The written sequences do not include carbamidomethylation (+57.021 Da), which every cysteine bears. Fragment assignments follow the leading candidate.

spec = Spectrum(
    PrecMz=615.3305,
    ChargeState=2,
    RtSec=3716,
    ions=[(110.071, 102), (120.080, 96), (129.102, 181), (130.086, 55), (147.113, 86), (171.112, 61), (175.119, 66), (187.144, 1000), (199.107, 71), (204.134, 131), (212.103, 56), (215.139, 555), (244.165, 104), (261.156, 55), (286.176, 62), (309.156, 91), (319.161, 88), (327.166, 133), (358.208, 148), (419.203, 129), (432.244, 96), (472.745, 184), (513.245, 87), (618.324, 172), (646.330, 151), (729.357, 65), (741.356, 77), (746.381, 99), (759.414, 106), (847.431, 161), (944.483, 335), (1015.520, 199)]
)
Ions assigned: 147.113 [y1] | 204.134 [y2] | 319.161 [y3] | 432.244 [y4] | 618.324 [y5] | 746.381 [y6] | 847.431 [y7] | 944.483 [y8] | 472.745 [y8^2+] | 1015.520 [y9] | 215.139 [b2] | 286.176 [b3] | 129.102 [y1-H2O] | 130.086 [y1-NH3] | 729.357 [y6-NH3] | 187.144 [a2] | 171.112 [int(PT-CO)] | 199.107 [int(PT)] | 309.156 [int(PTQ-H2O)] | 327.166 [int(PTQ)] | 513.245 [int(PTQW)] | 741.356 [int(PTQWLD)]
Likeliest peptide: TLAPTQWLDGK (99%)
Mods: none
Formula: C56H88N14O17
Precursor error: +1.0 ppm
From protein: Peptidyl-prolyl cis-trans isomerase-like 1 (PPIL1, Q9Y3C6)

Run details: Origin (species): Homo sapiens. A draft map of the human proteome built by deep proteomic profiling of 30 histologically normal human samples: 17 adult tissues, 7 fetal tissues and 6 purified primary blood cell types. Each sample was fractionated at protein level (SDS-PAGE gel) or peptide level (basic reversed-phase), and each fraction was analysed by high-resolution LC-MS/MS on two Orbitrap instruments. The sample: clinical group: histologically normal; time: adult; material: B cells; extract: basic reversed-phase peptide fractionation; method: basic reversed-phase fractionation, LTQ Orbitrap Elite; fraction: 16. Fragmentation method: HCD.